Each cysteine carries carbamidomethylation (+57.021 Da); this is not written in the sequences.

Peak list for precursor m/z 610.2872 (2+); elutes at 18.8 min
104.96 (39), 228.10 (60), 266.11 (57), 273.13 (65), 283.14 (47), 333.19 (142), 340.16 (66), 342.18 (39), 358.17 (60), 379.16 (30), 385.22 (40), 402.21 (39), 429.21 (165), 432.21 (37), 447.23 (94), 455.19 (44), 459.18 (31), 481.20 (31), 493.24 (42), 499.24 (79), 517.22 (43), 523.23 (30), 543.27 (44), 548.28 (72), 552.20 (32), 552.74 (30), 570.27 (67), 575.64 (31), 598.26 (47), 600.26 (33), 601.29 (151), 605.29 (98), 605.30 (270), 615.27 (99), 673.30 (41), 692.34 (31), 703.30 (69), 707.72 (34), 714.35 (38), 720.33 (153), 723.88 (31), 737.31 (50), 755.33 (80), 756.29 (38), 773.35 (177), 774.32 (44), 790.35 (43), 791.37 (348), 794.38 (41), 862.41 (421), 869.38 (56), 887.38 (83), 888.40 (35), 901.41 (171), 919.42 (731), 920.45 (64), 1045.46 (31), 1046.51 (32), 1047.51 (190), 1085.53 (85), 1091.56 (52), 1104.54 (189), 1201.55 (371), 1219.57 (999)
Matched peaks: 333.19 is y2 +WK, 447.23 is y3 +N, 548.28 is y4 +T, 605.30 is y5 +G, 720.33 is y6 +D, 791.37 is y7 +A, 862.41 is y8 +A, 919.42 is y9 +G, 1047.51 is y10 +K, 1104.54 is y11 +G, 358.17 is b4, 429.21 is b5 +A, 615.27 is b7 +AD, 773.35 is b9 +GT, 887.38 is b10 +N, 703.30 is y6-NH3, 901.41 is y9-H2O, 283.14 is b3-H2O, 340.16 is b4-H2O, 755.33 is b9-H2O, 869.38 is b10-H2O, 601.29 is prec-H2O++, 1219.57 is prec
Likeliest peptide: DGKGAADGTNWK (confidence 0.99)
Modifications: none; Calculated mass: 1218.5629 Da; Mass error: -2.5 ppm; Matched intensity: 69%; Bonds covered: 10 of 11; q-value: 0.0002; From protein: D-galactose/methyl-galactoside binding periplasmic protein MglB (mglB, P0AEE5); Measured neutral mass: 1218.560 Da; Specificity: one end was not made by the enzyme; Order not shown by the fragments: W11-K12

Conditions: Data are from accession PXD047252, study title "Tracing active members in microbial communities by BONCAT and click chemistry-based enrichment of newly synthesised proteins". The study covers Saccharomyces cerevisiae and Escherichia coli str. K-12 substr. W3110. Recorded for this sample: extract: newly synthesised protein eluate (amino acid-blocked streptavidin beads). Digestion was done with trypsin. The instrument was Bruker Daltonics timsTOF series.